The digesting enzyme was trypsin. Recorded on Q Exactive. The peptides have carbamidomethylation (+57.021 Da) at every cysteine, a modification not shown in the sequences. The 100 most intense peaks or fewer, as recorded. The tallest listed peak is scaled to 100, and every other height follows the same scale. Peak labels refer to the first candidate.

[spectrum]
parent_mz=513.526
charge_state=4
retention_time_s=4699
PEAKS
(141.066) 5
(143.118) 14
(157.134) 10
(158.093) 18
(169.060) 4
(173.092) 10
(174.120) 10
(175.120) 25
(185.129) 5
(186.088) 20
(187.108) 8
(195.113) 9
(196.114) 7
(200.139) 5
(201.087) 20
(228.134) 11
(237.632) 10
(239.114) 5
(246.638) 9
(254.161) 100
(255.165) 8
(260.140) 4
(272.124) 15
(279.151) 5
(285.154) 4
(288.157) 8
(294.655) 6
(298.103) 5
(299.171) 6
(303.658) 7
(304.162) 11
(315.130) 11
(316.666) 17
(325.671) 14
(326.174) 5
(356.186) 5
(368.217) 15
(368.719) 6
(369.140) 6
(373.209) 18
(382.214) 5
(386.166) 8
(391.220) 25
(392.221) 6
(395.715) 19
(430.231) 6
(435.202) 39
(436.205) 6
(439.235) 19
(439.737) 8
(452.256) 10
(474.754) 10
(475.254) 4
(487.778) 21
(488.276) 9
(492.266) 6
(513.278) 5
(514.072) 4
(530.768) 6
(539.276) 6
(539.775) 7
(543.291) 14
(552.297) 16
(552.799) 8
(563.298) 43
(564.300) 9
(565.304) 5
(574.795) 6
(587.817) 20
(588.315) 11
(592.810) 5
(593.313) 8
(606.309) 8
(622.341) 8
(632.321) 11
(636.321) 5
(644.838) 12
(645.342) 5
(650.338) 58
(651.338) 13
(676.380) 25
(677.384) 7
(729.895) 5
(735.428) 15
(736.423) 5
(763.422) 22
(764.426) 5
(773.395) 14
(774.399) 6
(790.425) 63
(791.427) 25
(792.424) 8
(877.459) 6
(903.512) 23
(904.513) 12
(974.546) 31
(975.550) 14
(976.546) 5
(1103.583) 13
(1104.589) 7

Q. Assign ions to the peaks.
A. 254.161 = b2; 790.425 = y6; 650.338 = b6; 563.298 = y4; 435.202 = y3; 974.546 = y8; 175.120 = y1; 391.220 = b3; 676.380 = y5; 791.427 = y6 13C; 903.512 = y7; 763.422 = b7; 487.778 = y8²⁺; 186.088 = NA internal; 201.087 = AE internal; 587.817 = y10²⁺; 395.715 = y6²⁺; 439.235 = b8²⁺; 158.093 = y1-NH3; 373.209 = b3-H2O; 316.666 = b6-H2O²⁺; 552.297 = y9²⁺; 735.428 = a7; 272.124 = AEA internal; 325.671 = b6²⁺; 773.395 = y6-NH3; 975.550 = y8 13C; 543.291 = y9-H2O²⁺; 651.338 = b6 13C; 1103.583 = y9; 644.838 = y11²⁺; 904.513 = y7 13C; 228.134 = LN internal; 304.162 = y2; 315.130 = NAE internal; 588.315 = y10²⁺ 13C; 452.256 = y7²⁺; 157.134 = AI-CO internal; 237.632 = b4-H2O²⁺; 474.754 = b9²⁺; 173.092 = AE-CO internal; 564.300 = y4 13C; 246.638 = b4²⁺; 488.276 = y8²⁺ 13C; 439.737 = b8²⁺ 13C; 552.799 = y9²⁺ 13C; 288.157 = b5-H2O²⁺; 622.341 = a6; 593.313 = b5; 187.108 = b3-H2O²⁺; 792.424 = y6 13C2; 255.165 = b2 13C; 386.166 = NAEA internal; 539.775 = b10²⁺ 13C; 1104.589 = y9 13C; 677.384 = y5 13C; 539.276 = b10²⁺; 774.399 = y6-NH3 13C; 492.266 = b4; 877.459 = b8; 530.768 = b10-NH3²⁺; 392.221 = b3 13C; 299.171 = LNA internal; 436.205 = y3 13C; 430.231 = y11³⁺; 574.795 = b11²⁺; 729.895 = y13²⁺; 636.321 = y11-NH3²⁺; 645.342 = y11²⁺ 13C; 326.174 = b6²⁺ 13C; 200.139 = LN-CO internal; 764.426 = b7 13C; 382.214 = b7²⁺; 185.129 = AI internal; 239.114 = HT internal; 565.304 = y4 13C2; 976.546 = y8 13C2; 475.254 = b9²⁺ 13C; 285.154 = GLN internal

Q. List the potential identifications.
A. RPHTTGLNAEAINLKMER
Match probability: 0.99

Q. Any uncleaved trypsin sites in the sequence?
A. After K15; 1 in total.

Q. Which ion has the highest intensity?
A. m/z 254.161: b2, the first 2 residues (RP), charge 1+.

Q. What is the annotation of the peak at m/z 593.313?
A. m/z 593.313 is labelled b5, which refers to the first 5 residues (RPHTT), charge 1+.

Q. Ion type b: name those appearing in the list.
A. b2, b3, b4, b5, b6, b7, b8, b9, b10 and b11.